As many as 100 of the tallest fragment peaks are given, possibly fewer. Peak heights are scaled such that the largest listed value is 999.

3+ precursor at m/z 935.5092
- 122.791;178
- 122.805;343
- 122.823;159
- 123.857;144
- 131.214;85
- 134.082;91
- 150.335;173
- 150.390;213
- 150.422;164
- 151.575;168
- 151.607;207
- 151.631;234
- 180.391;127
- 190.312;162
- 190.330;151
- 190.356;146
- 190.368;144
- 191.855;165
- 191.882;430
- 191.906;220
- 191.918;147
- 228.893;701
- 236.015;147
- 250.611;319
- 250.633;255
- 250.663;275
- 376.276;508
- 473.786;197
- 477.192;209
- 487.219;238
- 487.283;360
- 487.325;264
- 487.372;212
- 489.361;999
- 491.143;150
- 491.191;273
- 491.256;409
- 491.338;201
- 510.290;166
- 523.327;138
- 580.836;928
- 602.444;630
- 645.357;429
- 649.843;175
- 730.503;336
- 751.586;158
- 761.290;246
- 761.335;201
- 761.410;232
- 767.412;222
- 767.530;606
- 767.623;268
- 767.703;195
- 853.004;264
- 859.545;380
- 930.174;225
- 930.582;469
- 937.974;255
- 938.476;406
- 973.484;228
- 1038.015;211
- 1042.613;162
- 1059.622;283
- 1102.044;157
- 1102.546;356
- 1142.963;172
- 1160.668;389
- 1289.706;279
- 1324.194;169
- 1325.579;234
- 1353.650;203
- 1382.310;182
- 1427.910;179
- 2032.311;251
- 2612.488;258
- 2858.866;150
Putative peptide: [+229.1629]-RFATIQVDEPTEEEAEQILK[+229.1629], 0.99
Theoretical neutral mass: 2803.5009 Da; Intensity explained: 37%; Bonds covered: 11 of 19; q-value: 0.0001; Precursor neutral mass: 2803.506 Da
Annotated peaks: 376.276 y1, 473.786 b6²⁺, 489.361 y2, 523.327 b7²⁺, 580.836 b8²⁺, 602.444 y3, 645.357 b9²⁺, 730.503 y4, 859.545 y5, 930.582 y6, 937.974 b14²⁺, 938.476 b14²⁺+i, 973.484 b15²⁺, 1038.015 b16²⁺, 1059.622 y7, 1102.044 b17²⁺, 1102.546 b17²⁺+i, 1160.668 b8, 1289.706 b9

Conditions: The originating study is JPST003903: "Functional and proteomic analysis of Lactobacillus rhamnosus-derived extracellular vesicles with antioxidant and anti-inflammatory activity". Species of origin: Lacticaseibacillus rhamnosus. Conditions of this sample: strain: BS-Pro-8 (KCTC 15876BP); material: bacterial vesicles (extracellular vesicles and cell-derived vesicles, pooled); method: TMT 6-plex, nano-LC C18, Orbitrap Exploris 480; tmt channels: extracellular vesicles and cell-derived vesicles. Digested with trypsin. Note that fragmentation was by HCD.